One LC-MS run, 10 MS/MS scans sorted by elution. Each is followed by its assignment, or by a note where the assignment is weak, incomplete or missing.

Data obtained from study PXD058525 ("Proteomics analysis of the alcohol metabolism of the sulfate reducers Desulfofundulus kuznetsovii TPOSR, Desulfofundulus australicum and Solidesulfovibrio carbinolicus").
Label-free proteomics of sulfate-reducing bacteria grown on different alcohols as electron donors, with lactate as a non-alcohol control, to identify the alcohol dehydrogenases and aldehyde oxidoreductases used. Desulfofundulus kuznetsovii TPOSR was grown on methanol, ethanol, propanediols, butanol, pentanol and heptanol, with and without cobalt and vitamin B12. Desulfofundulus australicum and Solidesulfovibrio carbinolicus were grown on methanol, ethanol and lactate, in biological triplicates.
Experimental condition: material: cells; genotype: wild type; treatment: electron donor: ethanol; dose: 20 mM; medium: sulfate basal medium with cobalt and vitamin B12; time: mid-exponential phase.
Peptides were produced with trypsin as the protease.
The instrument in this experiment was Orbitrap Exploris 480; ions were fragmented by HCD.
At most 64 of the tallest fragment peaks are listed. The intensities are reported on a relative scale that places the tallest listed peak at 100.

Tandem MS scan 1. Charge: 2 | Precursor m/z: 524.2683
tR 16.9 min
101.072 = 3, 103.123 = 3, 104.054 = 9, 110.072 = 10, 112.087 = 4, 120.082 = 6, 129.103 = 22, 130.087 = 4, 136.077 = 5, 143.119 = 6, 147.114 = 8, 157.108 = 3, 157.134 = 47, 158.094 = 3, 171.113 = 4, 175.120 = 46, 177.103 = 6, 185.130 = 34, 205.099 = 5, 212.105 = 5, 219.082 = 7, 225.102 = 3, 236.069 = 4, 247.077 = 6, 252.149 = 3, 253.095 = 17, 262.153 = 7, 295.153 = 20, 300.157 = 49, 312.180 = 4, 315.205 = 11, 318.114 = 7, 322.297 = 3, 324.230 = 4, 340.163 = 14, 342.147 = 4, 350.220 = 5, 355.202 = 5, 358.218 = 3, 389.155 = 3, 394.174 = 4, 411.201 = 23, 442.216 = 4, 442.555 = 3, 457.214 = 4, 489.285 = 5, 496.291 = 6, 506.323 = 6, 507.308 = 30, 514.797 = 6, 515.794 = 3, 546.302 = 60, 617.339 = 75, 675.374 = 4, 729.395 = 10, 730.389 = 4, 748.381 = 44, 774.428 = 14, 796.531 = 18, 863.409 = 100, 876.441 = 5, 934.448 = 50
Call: LADMAGNLSR (0.99)
Bond coverage: 8 of 9
Protein: SGNH hydrolase-type esterase domain-containing protein (C3Y92_18195, A0A4P6HP67)
Location: 222-231
Order not fixed by the main ion series: N7-L8
Matched peaks:
m/z 104.054: imm(M)
m/z 112.087: imm(R-NH3)
m/z 157.108: y1-H2O
m/z 157.134: a2
m/z 158.094: y1-NH3
m/z 175.120: y1
m/z 185.130: b2
m/z 219.082: internal-DM-CO
m/z 247.077: internal-DM
m/z 262.153: y2
m/z 300.157: b3
m/z 318.114: internal-ADM
m/z 489.285: y4
m/z 546.302: y5
m/z 617.339: y6
m/z 748.381: y7
m/z 863.409: y8
m/z 934.448: y9

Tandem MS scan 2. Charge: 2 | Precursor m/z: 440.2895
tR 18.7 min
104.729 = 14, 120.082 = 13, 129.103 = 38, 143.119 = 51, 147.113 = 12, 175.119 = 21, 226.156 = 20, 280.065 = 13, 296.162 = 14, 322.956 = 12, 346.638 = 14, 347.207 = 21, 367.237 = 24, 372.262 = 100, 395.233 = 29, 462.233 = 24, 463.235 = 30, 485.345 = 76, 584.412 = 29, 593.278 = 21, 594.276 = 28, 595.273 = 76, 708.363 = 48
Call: [Gln->pyro-Glu]-QALVIPKK (0.99)
Bond coverage: 4 of 7
Protein: Basic amino acid ABC transporter substrate-binding protein (C3Y92_06705, A0A4P6HIG6)
Location: 110-117
Order not fixed by the main ion series: Q1-L3, P6-K7
Matched peaks:
m/z 129.103: y1-H2O
m/z 147.113: y1
m/z 296.162: b3
m/z 367.237: b7(2+)
m/z 372.262: y3
m/z 395.233: b4
m/z 485.345: y4
m/z 584.412: y5

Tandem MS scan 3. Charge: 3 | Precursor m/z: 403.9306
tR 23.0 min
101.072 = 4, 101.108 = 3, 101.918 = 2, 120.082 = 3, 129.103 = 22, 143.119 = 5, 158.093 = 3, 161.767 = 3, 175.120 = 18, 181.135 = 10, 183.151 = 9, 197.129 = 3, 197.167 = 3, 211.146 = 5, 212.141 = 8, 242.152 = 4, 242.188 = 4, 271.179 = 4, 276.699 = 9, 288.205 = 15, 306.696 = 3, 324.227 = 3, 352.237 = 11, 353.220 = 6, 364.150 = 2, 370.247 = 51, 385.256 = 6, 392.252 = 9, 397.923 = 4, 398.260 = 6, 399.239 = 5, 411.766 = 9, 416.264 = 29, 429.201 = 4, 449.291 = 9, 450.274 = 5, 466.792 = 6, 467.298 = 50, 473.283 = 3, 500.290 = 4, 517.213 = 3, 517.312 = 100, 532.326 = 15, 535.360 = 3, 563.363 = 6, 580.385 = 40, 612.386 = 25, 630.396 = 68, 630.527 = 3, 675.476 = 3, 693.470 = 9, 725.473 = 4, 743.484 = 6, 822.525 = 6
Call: KLQPLLTQLR (0.99)
Bond coverage: 8 of 9
Protein: Membrane protein insertase YidC (yidC, A0A4V0YQM7)
Location: 374-383
Order not fixed by the main ion series: K1-L2
Matched peaks:
m/z 101.072: imm(Q)
m/z 101.108: a1
m/z 158.093: y1-NH3
m/z 175.120: y1
m/z 183.151: internal-PL-CO
m/z 211.146: internal-PL
m/z 242.152: internal-LQ
m/z 242.188: b2
m/z 271.179: y2-NH3
m/z 288.205: y2
m/z 306.696: y5-H2O(2+)
m/z 352.237: b3-H2O
m/z 353.220: b3-NH3
m/z 370.247: b3
m/z 397.923: prec-H2O(3+)
m/z 399.239: y3-NH3
m/z 411.766: y7-H2O(2+)
m/z 416.264: y3
m/z 449.291: b4-H2O
m/z 450.274: b4-NH3
m/z 467.298: b4
m/z 500.290: y4-NH3
m/z 517.312: y4
m/z 563.363: b5-NH3
m/z 580.385: b5
m/z 612.386: y5-H2O
m/z 630.396: y5
m/z 693.470: b6
m/z 725.473: y6-H2O
m/z 743.484: y6
m/z 822.525: y7-H2O

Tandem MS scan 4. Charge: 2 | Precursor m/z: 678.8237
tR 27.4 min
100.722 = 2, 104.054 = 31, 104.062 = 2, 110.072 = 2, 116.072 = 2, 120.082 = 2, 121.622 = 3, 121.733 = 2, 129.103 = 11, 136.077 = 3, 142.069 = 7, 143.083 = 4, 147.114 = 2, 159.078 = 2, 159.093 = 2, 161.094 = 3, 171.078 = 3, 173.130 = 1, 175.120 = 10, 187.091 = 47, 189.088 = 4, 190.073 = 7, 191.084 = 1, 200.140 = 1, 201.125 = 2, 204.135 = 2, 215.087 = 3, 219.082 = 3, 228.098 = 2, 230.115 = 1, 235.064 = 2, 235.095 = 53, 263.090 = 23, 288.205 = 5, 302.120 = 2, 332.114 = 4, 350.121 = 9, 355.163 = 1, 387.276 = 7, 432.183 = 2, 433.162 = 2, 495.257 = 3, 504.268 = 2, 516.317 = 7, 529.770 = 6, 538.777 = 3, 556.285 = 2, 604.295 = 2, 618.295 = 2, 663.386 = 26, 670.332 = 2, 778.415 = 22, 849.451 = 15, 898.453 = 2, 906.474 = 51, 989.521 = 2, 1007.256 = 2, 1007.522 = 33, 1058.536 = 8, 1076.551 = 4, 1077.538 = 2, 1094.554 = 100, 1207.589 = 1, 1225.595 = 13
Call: MMSTGADFEVIR (0.99)
Bond coverage: 11 of 11
Protein: Elongation factor 4 (lepA, A0A4P6HY67)
Location: 227-238
Order not fixed by the main ion series: none
Matched peaks:
m/z 104.054: imm(M)
m/z 120.082: imm(F)
m/z 159.078: internal-TG
m/z 161.094: internal-ST-CO
m/z 171.078: internal-ST-H2O
m/z 175.120: y1
m/z 189.088: internal-ST
m/z 191.084: internal-MS-CO
m/z 219.082: internal-MS
m/z 230.115: internal-TGA
m/z 235.095: a2
m/z 263.090: b2
m/z 288.205: y2
m/z 332.114: b3-H2O
m/z 350.121: b3
m/z 387.276: y3
m/z 433.162: b4-H2O
m/z 495.257: y9-H2O(2+)
m/z 504.268: y9(2+)
m/z 516.317: y4
m/z 538.777: y10-H2O(2+)
m/z 604.295: y11-H2O(2+)
m/z 663.386: y5
m/z 778.415: y6
m/z 849.451: y7
m/z 906.474: y8
m/z 1007.522: y9
m/z 1076.551: y10-H2O
m/z 1094.554: y10
m/z 1207.589: y11-H2O
m/z 1225.595: y11

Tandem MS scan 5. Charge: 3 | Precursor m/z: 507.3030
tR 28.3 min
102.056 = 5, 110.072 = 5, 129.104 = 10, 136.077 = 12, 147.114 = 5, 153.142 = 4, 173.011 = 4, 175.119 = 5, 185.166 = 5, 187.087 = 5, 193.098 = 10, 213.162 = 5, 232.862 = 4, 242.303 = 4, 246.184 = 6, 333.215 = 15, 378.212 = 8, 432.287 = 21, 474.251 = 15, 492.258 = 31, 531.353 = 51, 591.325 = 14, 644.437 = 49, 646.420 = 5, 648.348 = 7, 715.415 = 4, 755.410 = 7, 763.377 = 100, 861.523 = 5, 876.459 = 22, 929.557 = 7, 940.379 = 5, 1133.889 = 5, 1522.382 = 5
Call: RYATVGDIIVVSVK (0.99)
Bond coverage: 10 of 13
Protein: Large ribosomal subunit protein uL14 (rplN, A0A4P6HMI7)
Location: 31-44
Order not fixed by the main ion series: R1-T4
Matched peaks:
m/z 129.104: y1-H2O
m/z 136.077: imm(Y)
m/z 147.114: y1
m/z 185.166: internal-IV-CO
m/z 213.162: internal-IV
m/z 246.184: y2
m/z 333.215: y3
m/z 432.287: y4
m/z 474.251: b4-H2O
m/z 492.258: b4
m/z 531.353: y5
m/z 591.325: b5
m/z 644.437: y6
m/z 648.348: b6
m/z 763.377: b7
m/z 876.459: b8
m/z 929.557: y9

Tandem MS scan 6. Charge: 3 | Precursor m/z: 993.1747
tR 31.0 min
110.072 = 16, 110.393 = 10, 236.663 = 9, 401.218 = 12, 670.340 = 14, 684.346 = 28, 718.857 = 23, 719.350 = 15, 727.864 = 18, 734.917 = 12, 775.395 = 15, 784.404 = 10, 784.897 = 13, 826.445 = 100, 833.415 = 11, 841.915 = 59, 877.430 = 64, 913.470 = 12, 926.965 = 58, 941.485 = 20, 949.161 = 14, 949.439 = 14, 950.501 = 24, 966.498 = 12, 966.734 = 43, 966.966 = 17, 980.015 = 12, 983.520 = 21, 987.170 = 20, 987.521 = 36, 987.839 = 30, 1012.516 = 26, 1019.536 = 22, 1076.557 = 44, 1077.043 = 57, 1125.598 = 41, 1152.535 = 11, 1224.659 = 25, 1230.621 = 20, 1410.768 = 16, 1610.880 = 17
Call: EESRPFALTQAHSLDAVLADPQSLPER (0.90)
Bond coverage: 11 of 26
Protein: tRNA pseudouridine synthase B (truB, A0A4P6HK64)
Location: 203-229
Order not fixed by the main ion series: E1-A11, P21-L24, P25-R27
Matched peaks:
m/z 110.072: imm(H)
m/z 401.218: y3
m/z 684.346: b12(2+)
m/z 718.857: b13-H2O(2+)
m/z 719.350: b13-NH3(2+)
m/z 727.864: b13(2+)
m/z 775.395: b14-H2O(2+)
m/z 784.404: b14(2+)
m/z 826.445: y7
m/z 833.415: b15-NH3(2+)
m/z 841.915: b15(2+)
m/z 877.430: b16(2+)
m/z 926.965: b17(2+)
m/z 941.485: y8
m/z 983.520: b18(2+)
m/z 987.170: prec-H2O(3+)
m/z 987.521: prec-NH3(3+)
m/z 1012.516: y9
m/z 1076.557: b20(2+)
m/z 1125.598: y10
m/z 1224.659: y11
m/z 1230.621: b11
m/z 1610.880: y15

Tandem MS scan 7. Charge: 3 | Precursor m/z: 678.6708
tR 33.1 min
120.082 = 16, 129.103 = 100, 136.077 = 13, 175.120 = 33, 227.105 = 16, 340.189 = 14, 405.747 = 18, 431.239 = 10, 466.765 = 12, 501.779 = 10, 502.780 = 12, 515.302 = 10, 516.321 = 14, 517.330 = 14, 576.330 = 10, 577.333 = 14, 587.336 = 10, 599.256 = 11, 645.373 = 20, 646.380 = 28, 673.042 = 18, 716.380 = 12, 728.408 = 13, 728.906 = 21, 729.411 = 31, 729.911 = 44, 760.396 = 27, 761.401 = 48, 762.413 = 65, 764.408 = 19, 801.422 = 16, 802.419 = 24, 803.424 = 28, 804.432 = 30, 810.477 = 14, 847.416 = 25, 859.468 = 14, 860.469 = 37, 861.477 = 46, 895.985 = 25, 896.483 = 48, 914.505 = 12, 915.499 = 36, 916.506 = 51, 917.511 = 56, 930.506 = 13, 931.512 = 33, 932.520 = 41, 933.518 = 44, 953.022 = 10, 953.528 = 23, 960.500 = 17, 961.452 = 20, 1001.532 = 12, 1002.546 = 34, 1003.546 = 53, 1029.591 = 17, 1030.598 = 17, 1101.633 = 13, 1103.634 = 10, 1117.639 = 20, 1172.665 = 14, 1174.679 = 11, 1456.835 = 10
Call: HGDAAFYAQLLMEQNAVR (0.90)
Bond coverage: 6 of 17
Protein: Fumarylacetoacetase-like C-terminal domain-containing protein (C3Y92_03675, A0A4P6HKI5)
Location: 8-25
Order not fixed by the main ion series: H1-F6, Y7-L10, Q14-V17
Matched peaks:
m/z 120.082: imm(F)
m/z 136.077: imm(Y)
m/z 175.120: y1
m/z 587.336: y5
m/z 599.256: b6
m/z 716.380: y6
m/z 847.416: y7
m/z 960.500: y8

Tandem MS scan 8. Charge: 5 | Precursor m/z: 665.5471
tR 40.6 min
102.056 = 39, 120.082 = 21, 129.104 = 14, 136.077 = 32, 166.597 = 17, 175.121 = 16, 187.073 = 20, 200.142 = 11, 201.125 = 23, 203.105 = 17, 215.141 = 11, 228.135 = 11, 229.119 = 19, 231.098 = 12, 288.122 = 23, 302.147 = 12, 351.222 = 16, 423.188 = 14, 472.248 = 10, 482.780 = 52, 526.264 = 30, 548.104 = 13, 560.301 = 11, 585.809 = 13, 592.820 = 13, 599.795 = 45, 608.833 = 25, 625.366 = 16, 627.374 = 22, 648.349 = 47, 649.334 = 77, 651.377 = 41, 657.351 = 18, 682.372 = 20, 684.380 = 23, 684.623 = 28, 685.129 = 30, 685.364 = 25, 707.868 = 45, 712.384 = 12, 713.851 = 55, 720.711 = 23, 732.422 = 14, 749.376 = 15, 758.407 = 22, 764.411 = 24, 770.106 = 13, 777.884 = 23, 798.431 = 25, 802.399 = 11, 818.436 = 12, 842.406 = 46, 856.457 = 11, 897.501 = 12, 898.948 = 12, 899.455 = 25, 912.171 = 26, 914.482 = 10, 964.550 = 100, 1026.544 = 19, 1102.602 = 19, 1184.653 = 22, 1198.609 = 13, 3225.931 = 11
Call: GKHVTVQEGDFVEAGELLTEGYPELHDILK (0.90)
Bond coverage: 12 of 29
Protein: DNA-directed RNA polymerase subunit beta' (rpoC, A0A4P6HIE3)
Location: 1182-1211
Order not fixed by the main ion series: G1-D10, T19-E20, G21-Y22, P23-L25, H26-K30
Matched peaks:
m/z 102.056: imm(E)
m/z 120.082: imm(F)
m/z 129.104: y1-H2O
m/z 136.077: imm(Y)
m/z 187.073: internal-EG
m/z 200.142: internal-VQ-CO
m/z 201.125: internal-VT
m/z 203.105: internal-TE-CO
m/z 215.141: internal-LT
m/z 228.135: internal-VQ
m/z 229.119: internal-VE
m/z 231.098: internal-TE
m/z 288.122: internal-TEG
m/z 472.248: y12(3+)
m/z 482.780: y8(2+)
m/z 526.264: b10(2+)
m/z 592.820: y10(2+)
m/z 599.795: b11(2+)
m/z 625.366: y5
m/z 649.334: b12(2+)
m/z 707.868: y12(2+)
m/z 713.851: b13(2+)
m/z 732.422: b7-H2O
m/z 749.376: b14(2+)
m/z 764.411: y13(2+)
m/z 777.884: b15(2+)
m/z 842.406: b16(2+)
m/z 898.948: b17(2+)
m/z 964.550: y8

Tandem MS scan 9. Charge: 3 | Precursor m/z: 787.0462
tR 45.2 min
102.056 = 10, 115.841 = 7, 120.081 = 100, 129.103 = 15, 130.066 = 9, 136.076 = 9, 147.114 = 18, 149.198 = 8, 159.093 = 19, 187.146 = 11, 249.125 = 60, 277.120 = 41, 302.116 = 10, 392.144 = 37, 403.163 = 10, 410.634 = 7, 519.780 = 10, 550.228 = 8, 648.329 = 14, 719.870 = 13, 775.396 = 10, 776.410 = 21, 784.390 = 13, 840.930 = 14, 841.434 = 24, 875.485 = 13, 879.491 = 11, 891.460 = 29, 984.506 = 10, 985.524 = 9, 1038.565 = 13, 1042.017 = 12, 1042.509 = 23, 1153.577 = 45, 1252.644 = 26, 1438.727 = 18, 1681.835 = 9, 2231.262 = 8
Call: FEDWTLEWVDYVKDSEGIK (0.99)
Bond coverage: 13 of 18
Protein: Sulfurtransferase TusE (C3Y92_13645, A0A4P6HS79)
Location: 22-40
Order not fixed by the main ion series: F1-E2, D14-I18
Matched peaks:
m/z 102.056: imm(E)
m/z 120.081: imm(F)
m/z 129.103: y1-H2O
m/z 136.076: imm(Y)
m/z 147.114: y1
m/z 159.093: imm(W)
m/z 249.125: a2
m/z 277.120: b2
m/z 302.116: internal-DW
m/z 392.144: b3
m/z 403.163: internal-DWT
m/z 519.780: y9(2+)
m/z 648.329: y6
m/z 719.870: y12(2+)
m/z 775.396: y13-H2O(2+)
m/z 776.410: y7
m/z 784.390: y13(2+)
m/z 840.930: y14(2+)
m/z 841.434: y14(2+) 13C
m/z 875.485: y8
m/z 891.460: y15(2+)
m/z 984.506: y16(2+)
m/z 1038.565: y9
m/z 1042.017: y17(2+)
m/z 1153.577: y10
m/z 1252.644: y11
m/z 1438.727: y12

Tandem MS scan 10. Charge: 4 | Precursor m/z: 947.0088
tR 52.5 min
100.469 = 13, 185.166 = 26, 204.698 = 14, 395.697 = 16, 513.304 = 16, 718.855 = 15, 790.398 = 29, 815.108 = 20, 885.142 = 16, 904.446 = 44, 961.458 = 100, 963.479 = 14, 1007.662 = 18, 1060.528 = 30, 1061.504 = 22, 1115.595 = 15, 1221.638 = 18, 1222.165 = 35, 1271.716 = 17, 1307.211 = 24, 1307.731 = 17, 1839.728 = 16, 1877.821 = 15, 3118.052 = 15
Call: VITQAILETYFEKFKSSLDLDVAIVGGGPSGMTAAR (0.60)
Matched peaks:
m/z 185.166: a2
m/z 395.697: y8(2+)
m/z 513.304: b5
m/z 790.398: y8
m/z 885.142: y26(3+)
m/z 904.446: y10
m/z 961.458: y11
m/z 1060.528: y12
m/z 1115.595: b10-NH3
m/z 1221.638: b21(2+)